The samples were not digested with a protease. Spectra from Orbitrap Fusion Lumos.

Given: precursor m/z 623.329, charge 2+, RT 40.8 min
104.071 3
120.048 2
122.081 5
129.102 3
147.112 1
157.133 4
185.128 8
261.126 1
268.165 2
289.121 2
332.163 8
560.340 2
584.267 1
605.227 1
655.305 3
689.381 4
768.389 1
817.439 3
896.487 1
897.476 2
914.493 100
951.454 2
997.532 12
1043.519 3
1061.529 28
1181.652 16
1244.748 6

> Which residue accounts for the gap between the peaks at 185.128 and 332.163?
Between the peaks lies a gap of 147.035, matching methionine (M) with oxidation, for which the residue mass is 147.035.

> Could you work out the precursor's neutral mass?
By the relation M = (m/z − 1.00728) × 2, M is 1244.643 Da.

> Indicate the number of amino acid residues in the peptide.
Residues: 11.

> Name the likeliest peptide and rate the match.
ALM(+15.99)PQETQALK (prob. 0.99)

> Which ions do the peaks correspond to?
ion	m/z
y1-H2O	129.102
y1	147.112
a2	157.133
b2	185.128
int LM(+15.99)	261.126
b3-CH4SO	268.165
b3	332.163
y5	560.340
int PQETQ	584.267
int PQETQA	655.305
y6	689.381
y7	817.439
y8-H2O	896.487
y8	914.493
y9-CH4SO	997.532
y9-H2O	1043.519
y9	1061.529

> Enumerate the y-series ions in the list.
y1, y5, y6, y7, y8 and y9.

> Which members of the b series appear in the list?
b2 and b3.